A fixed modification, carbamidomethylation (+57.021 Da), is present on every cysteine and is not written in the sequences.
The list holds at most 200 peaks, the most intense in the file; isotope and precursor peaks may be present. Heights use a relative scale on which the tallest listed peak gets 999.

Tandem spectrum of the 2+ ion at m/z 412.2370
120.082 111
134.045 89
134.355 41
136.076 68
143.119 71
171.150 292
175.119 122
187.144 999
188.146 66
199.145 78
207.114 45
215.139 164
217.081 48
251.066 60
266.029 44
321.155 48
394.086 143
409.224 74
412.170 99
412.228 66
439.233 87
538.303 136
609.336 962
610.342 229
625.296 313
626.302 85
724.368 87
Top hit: TIAVTYR 95%
Molecular formula: C37H62N10O11 | Precursor mass error: -0.6 ppm | Intensity explained: 62% | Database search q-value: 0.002 | Order not fixed by the main ion series: T1-I2, T5-Y6
Annotated peaks: Imm-Y at 136.08, y1 at 175.12, a2 at 187.14, a2 isotope at 188.15, b2 at 215.14, y2-NH3 at 321.16, y3 at 439.23, y4 at 538.30, y5 at 609.34, y5 isotope at 610.34

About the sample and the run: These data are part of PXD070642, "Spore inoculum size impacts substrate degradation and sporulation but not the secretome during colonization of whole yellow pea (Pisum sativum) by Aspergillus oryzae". Organisms in this study: Lathyrus oleraceus and Aspergillus oryzae RIB40. Sample conditions: material: aqueous extract of colonized pea; time: 7 days; medium: whole yellow pea (solid-state fermentation). The enzyme used for digestion was trypsin. Measurements were performed with Orbitrap Exploris 480 as the instrument.